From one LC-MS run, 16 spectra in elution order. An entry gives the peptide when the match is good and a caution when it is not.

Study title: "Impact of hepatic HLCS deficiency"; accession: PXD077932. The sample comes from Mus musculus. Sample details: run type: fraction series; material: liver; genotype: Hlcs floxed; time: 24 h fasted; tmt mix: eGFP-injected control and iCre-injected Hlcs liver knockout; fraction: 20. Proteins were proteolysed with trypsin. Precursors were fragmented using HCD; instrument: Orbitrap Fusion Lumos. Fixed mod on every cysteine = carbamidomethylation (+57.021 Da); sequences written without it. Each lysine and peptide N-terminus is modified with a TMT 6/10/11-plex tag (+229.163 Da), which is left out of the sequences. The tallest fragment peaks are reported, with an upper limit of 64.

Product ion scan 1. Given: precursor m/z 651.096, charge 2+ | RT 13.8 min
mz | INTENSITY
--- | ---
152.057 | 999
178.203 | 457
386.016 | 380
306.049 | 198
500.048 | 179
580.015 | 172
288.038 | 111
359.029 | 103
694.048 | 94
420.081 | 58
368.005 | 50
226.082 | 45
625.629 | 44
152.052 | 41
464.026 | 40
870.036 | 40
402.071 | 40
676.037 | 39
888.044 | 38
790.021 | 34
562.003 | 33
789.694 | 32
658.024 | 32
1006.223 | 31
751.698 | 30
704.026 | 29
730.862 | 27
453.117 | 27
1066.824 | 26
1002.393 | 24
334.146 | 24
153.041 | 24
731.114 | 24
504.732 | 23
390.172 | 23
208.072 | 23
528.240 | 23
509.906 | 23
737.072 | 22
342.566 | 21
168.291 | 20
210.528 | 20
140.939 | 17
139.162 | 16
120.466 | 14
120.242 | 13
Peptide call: no confident match
Precursor neutral mass: 1300.177 Da

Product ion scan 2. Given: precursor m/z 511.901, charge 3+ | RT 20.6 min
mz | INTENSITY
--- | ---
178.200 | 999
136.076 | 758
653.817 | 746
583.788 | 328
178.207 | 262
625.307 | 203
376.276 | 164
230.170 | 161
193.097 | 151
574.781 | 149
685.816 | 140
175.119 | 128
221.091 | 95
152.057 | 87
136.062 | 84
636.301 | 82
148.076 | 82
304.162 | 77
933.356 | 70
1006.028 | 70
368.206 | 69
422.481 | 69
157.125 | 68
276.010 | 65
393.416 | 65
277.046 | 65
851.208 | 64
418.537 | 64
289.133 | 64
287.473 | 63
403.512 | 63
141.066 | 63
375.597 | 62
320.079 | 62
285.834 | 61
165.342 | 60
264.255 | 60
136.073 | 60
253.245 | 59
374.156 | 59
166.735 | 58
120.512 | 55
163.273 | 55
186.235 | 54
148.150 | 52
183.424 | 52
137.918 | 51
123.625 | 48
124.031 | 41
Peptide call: unknown
Precursor neutral mass: 1532.681 Da

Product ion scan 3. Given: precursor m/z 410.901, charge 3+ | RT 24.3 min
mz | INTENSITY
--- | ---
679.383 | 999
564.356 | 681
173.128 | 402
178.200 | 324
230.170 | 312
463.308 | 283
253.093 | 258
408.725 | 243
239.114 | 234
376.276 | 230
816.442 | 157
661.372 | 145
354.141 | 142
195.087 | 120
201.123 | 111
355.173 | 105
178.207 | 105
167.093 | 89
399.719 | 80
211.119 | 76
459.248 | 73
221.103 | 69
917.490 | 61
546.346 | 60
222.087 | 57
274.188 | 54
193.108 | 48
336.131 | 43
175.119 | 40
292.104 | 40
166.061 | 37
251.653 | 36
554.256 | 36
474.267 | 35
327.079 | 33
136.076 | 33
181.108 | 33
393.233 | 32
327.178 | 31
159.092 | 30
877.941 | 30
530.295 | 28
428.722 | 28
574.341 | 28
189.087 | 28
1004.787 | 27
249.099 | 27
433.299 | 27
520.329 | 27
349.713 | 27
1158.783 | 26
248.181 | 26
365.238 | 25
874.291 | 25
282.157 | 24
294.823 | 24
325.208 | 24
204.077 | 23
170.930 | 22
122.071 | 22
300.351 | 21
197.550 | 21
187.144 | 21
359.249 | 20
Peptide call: no reliable match
Precursor neutral mass: 1229.681 Da

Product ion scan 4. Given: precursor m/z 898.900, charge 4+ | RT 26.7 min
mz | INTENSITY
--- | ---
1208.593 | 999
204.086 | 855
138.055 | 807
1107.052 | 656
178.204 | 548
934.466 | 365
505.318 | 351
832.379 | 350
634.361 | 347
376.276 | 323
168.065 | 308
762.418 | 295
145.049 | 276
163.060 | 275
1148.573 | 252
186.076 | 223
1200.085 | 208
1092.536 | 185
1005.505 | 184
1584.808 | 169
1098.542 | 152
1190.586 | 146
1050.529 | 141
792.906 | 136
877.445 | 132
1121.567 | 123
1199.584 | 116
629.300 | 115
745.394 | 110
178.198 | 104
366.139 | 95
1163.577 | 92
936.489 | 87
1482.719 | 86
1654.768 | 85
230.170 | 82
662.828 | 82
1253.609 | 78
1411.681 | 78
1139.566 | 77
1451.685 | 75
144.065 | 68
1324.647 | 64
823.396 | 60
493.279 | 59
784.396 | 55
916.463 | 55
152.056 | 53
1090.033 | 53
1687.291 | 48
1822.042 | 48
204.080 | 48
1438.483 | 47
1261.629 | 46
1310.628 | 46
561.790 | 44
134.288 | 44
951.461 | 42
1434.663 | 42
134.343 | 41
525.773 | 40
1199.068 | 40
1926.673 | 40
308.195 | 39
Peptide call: unknown
Precursor neutral mass: 3591.571 Da

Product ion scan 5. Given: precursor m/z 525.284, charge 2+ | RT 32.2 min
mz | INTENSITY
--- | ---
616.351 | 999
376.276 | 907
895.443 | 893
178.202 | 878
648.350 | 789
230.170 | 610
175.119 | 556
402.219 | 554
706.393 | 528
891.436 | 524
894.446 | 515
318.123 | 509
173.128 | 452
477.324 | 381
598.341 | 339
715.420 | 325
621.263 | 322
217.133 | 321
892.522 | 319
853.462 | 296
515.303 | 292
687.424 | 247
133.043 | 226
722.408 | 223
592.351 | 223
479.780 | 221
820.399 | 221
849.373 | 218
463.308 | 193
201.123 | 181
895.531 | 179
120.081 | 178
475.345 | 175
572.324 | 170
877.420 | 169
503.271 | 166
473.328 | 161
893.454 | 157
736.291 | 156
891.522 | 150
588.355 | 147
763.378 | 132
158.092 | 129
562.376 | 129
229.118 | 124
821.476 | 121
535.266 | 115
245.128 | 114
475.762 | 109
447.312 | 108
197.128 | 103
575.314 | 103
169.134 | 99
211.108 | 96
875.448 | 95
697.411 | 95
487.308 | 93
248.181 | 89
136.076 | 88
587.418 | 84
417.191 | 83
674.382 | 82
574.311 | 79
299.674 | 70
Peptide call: GDLTVCR, probability 0.90
Mods: only the fixed ones | Elemental formula: C40[13C]4H77N12[15N]O14S | Theoretical neutral mass: 1048.5538 Da | Matched intensity: 36% | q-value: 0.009 | Precursor neutral mass: 1048.553 Da
Ions assigned: {"b4": 616.35, "y5": 648.35, "tag ion": 230.17, "y1": 175.12, "b2": 402.22, "y2-NH3": 318.12, "b4-H2O": 598.34, "b5": 715.42, "b3": 515.30, "a5": 687.42, "imm. C(cam)": 133.04, "a4": 588.36, "y6": 763.38, "y1-NH3": 158.09, "y4": 535.27, "b6": 875.45, "b5-H2O": 697.41, "a3": 487.31, "y3-NH3": 417.19}

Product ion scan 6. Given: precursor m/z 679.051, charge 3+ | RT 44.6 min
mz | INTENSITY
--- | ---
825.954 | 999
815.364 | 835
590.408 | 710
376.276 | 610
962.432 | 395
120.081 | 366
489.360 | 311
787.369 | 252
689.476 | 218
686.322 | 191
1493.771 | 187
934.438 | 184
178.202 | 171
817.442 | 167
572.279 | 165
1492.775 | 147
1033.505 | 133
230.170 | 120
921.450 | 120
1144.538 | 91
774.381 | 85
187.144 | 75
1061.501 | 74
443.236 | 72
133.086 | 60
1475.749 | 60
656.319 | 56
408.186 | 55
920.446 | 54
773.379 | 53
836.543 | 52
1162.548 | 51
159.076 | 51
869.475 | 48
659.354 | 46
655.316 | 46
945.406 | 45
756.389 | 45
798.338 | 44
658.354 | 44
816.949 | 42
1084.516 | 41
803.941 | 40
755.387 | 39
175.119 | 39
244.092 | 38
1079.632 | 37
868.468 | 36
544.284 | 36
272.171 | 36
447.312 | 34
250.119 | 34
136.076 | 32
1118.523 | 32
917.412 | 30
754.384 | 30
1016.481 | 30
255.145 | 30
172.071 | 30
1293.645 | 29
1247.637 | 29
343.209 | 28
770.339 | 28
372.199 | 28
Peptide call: unidentified
Precursor neutral mass: 2034.131 Da

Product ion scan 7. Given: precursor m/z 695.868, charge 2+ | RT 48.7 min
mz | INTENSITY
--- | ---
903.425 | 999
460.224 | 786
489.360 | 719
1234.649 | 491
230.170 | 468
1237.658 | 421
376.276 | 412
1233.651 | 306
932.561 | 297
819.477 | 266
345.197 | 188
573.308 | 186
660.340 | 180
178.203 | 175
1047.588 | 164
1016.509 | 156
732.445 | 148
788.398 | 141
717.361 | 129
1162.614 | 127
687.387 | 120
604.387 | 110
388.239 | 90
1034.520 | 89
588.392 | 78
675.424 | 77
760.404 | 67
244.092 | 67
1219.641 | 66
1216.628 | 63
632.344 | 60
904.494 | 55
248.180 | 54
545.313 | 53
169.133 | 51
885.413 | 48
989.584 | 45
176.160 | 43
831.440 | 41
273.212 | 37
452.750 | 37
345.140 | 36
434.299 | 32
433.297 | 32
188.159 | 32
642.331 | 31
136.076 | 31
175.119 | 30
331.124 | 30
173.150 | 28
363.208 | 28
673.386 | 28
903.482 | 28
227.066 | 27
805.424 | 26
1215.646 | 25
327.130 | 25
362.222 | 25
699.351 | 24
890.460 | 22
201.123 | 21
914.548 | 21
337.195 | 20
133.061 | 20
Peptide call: unassigned
Precursor neutral mass: 1389.721 Da
Several fragments fit a peptide of similar m/z: DDLSGADIK (2+), giving y1 376.28, b2 460.22, y2 489.36, b3 573.31, y3 604.39, b4 660.34, y4 675.42, b5 717.36, y5 732.45, b6 788.40, y6 819.48, b7 903.43, y7 932.56, b8 1016.51, y8 1047.59

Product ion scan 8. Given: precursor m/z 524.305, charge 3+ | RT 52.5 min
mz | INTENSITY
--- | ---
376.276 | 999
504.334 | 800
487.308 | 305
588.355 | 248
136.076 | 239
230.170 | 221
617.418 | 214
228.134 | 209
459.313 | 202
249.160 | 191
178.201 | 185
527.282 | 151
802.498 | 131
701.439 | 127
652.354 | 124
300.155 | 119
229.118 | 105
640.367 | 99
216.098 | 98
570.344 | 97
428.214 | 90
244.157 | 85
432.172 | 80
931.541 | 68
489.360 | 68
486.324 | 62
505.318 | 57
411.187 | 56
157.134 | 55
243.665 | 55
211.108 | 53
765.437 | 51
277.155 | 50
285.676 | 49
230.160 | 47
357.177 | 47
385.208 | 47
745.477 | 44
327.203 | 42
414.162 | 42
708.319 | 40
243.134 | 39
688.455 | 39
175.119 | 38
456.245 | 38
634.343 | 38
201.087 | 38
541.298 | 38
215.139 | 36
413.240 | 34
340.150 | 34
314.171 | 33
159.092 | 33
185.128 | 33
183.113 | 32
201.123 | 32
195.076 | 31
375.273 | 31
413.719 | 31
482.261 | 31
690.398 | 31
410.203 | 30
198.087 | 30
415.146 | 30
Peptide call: AFAYSNALQK, probability 0.80
Precursor neutral mass: 1569.893 Da
Ions assigned: {"y1": 376.28, "y2": 504.33, "y2-NH3": 487.31, "imm. Y": 136.08, "tag ion": 230.17, "y3": 617.42, "y5": 802.50, "y2-NH3^2+": 244.16, "y2-H2O": 486.32, "int(AL-CO)": 157.13, "y4": 688.46, "int(AL)": 185.13}

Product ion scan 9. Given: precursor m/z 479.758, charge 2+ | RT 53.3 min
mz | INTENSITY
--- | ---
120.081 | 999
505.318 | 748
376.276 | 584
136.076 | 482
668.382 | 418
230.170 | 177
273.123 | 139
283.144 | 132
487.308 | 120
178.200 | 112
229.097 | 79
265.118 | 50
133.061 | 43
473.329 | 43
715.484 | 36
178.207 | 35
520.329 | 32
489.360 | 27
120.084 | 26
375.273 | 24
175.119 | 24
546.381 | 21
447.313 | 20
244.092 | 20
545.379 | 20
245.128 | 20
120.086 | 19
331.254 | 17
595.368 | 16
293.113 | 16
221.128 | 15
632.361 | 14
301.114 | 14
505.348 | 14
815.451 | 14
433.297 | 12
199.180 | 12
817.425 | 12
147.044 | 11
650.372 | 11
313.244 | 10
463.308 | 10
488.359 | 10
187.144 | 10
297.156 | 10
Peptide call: no peptide assigned
Precursor neutral mass: 957.501 Da

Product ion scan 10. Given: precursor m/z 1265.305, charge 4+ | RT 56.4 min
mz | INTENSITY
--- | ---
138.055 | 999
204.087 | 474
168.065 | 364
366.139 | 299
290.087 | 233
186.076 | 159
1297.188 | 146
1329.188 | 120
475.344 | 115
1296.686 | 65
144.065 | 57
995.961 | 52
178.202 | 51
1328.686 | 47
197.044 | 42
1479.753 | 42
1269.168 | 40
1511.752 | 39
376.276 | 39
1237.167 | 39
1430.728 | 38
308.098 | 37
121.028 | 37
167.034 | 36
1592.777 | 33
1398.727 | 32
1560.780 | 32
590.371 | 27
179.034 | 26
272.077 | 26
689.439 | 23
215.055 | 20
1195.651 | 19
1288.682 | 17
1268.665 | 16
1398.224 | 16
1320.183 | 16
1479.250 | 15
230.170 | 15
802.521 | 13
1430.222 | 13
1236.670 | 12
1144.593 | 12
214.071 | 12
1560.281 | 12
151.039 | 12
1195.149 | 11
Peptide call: none found
Precursor neutral mass: 5057.191 Da

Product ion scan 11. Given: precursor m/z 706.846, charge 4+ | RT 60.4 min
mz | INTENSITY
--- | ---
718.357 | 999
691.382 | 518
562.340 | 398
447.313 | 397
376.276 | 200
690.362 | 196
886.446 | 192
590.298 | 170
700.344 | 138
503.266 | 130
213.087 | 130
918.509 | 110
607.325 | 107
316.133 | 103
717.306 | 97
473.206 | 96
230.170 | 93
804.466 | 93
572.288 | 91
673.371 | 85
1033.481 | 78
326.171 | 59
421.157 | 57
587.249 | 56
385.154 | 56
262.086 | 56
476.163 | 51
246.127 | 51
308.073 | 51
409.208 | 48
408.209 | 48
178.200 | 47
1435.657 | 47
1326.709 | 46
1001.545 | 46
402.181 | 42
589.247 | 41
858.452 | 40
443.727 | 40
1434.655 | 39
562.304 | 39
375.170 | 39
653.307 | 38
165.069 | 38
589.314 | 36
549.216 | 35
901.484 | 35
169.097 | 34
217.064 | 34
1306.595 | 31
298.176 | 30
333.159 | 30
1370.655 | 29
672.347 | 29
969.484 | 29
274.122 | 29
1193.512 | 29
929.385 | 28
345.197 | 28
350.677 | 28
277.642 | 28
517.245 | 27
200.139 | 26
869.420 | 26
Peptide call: DGTSQPAM[Oxidation]CLQPDIM[Oxidation]NLEDAK, probability 0.99
Mods: oxidation on M8 and oxidation on M15 | Elemental formula: C111[13C]8H196N28[15N]2O42S3 | Theoretical neutral mass: 2823.3495 Da | Matched intensity: 88% | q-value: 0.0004 | Species: Mus musculus | Precursor neutral mass: 2823.355 Da
Ions assigned: {"b5": 718.36, "y4": 691.38, "y3": 562.34, "y2": 447.31, "y1": 376.28, "a5": 690.36, "b7": 886.45, "b4": 590.30, "b5-H2O": 700.34, "b3": 503.27, "int(PD)": 213.09, "y6": 918.51, "int(PAM[Oxidation])": 316.13, "int(PAM[Oxidation]CLQ)": 717.31, "int(PDIM[Oxidation])": 473.21, "tag ion": 230.17, "y5": 804.47, "b4-H2O": 572.29, "y4-H2O": 673.37, "b8": 1033.48, "int(PDI)": 326.17, "int(M[Oxidation]CL)": 421.16, "int(PDIM[Oxidation]N)": 587.25, "int(M[Oxidation]N)": 262.09, "int(PAM[Oxidation]C)": 476.16, "int(CL-CO)": 246.13, "int(M[Oxidation]C)": 308.07, "b11 M+1": 1435.66, "y10-CH4SO": 1326.71, "y7-CH4SO": 1001.55, "int(CLQ)": 402.18, "int(PAM[Oxidation]CL)": 589.25, "a7": 858.45, "b11": 1434.66, "a4": 562.30, "int(IM[Oxidation]N)": 375.17, "int(M[Oxidation]CLQ)": 549.22, "y6-NH3": 901.48, "int(PA)": 169.10, "b10": 1306.60, "b11-CH4SO": 1370.66, "b8-CH4SO": 969.48, "int(CL)": 274.12, "b9": 1193.51, "b1": 345.20, "b7-NH3": 869.42}

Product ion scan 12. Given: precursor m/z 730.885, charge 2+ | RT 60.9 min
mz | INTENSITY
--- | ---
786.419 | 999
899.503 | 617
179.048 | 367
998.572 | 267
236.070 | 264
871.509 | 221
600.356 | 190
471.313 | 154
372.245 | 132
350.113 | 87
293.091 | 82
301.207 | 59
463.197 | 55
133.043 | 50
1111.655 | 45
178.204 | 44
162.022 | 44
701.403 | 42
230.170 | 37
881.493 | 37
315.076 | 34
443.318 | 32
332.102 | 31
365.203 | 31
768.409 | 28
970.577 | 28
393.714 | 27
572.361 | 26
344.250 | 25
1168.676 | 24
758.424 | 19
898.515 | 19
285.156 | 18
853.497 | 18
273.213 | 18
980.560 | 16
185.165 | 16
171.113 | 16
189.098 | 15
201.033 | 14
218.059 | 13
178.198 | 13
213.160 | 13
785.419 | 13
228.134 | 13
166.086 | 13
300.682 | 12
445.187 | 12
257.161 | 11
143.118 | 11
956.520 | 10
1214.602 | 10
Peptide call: no confident match
Precursor neutral mass: 1459.755 Da

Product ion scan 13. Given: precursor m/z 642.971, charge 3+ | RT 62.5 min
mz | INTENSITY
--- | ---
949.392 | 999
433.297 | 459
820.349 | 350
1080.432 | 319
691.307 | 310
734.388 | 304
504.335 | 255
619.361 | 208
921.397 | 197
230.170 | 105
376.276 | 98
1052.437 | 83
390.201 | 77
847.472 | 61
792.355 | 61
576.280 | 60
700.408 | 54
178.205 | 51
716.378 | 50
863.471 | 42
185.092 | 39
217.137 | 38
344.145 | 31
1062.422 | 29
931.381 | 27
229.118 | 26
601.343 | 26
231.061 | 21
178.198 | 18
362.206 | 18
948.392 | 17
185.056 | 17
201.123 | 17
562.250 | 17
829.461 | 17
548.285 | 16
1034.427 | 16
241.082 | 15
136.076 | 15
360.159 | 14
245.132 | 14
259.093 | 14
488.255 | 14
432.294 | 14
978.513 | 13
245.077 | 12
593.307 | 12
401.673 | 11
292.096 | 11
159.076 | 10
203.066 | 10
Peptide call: CWDEEMLDDAGK, probability 0.99
Mods: only the fixed ones | Elemental formula: C76[13C]8H129N17[15N]2O28S2 | Theoretical neutral mass: 1925.8905 Da | Matched intensity: 92% | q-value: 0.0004 | Species: Mus musculus | Precursor neutral mass: 1925.891 Da
Ions assigned: {"b5": 949.39, "y2": 433.30, "b4": 820.35, "b6": 1080.43, "b3": 691.31, "y5": 734.39, "y3": 504.34, "y4": 619.36, "a5": 921.40, "tag ion": 230.17, "y1": 376.28, "a6": 1052.44, "b1": 390.20, "y6": 847.47, "a4": 792.36, "b2": 576.28, "y5-H2O": 716.38, "int(ML-CO)": 217.14, "int(LDD)": 344.15, "b6-H2O": 1062.42, "b5-H2O": 931.38, "int(LD)": 229.12, "int(DD)": 231.06, "a1": 362.21, "int(LD-CO)": 201.12, "y6-H2O": 829.46, "a2": 548.29, "int(EE-H2O)": 241.08, "int(MLD)": 360.16, "int(ML)": 245.13, "int(EE)": 259.09, "y7": 978.51, "int(DE)": 245.08, "int(DD-CO)": 203.07}

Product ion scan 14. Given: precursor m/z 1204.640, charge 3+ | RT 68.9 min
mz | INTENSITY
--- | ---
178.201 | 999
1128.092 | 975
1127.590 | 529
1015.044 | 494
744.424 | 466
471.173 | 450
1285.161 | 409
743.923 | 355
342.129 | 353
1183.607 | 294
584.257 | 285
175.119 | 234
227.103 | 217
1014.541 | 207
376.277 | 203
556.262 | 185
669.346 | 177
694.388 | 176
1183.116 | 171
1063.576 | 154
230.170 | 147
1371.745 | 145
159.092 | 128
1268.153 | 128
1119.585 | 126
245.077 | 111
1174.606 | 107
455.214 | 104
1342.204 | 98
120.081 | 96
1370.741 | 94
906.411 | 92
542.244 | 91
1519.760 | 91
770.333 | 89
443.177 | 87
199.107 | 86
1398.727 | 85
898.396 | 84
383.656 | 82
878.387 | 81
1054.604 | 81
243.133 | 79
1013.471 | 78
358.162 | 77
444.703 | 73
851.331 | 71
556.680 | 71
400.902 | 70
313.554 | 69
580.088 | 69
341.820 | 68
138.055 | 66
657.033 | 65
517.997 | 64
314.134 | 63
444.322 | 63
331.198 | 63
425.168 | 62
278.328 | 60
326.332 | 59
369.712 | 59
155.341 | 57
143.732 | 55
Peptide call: unassigned
Precursor neutral mass: 3610.898 Da

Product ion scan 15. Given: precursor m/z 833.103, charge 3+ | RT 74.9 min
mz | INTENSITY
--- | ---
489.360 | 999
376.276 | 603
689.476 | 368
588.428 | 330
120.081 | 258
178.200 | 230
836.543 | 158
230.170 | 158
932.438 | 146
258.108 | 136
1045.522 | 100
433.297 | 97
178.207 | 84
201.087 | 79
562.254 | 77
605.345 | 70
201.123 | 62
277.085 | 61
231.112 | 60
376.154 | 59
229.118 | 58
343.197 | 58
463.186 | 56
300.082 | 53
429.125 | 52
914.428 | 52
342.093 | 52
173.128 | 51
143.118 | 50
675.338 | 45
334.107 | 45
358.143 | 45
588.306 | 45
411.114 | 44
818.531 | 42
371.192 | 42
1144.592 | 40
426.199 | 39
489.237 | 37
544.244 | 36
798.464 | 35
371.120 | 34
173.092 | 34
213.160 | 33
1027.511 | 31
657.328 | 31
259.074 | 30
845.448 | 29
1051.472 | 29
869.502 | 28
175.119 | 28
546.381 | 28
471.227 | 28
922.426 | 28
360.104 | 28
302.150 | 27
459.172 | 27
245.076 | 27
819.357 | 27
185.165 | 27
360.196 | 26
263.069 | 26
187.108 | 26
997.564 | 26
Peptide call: no peptide assigned
Precursor neutral mass: 2496.287 Da

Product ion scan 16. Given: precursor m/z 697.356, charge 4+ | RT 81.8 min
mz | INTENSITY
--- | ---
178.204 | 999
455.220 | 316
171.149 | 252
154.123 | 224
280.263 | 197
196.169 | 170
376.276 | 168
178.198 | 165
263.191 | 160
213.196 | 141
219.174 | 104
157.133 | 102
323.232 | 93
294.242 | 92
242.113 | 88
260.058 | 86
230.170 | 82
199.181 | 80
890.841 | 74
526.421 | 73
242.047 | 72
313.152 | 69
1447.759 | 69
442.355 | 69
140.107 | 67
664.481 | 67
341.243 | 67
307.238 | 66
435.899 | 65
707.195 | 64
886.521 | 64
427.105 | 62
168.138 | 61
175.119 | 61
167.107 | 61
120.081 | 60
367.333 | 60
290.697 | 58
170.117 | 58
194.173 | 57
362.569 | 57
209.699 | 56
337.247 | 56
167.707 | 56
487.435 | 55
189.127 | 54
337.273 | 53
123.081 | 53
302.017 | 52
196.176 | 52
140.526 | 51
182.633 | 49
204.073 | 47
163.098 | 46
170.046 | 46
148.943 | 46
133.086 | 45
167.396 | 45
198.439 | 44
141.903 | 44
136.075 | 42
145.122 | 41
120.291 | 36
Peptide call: no confident match
Precursor neutral mass: 2785.395 Da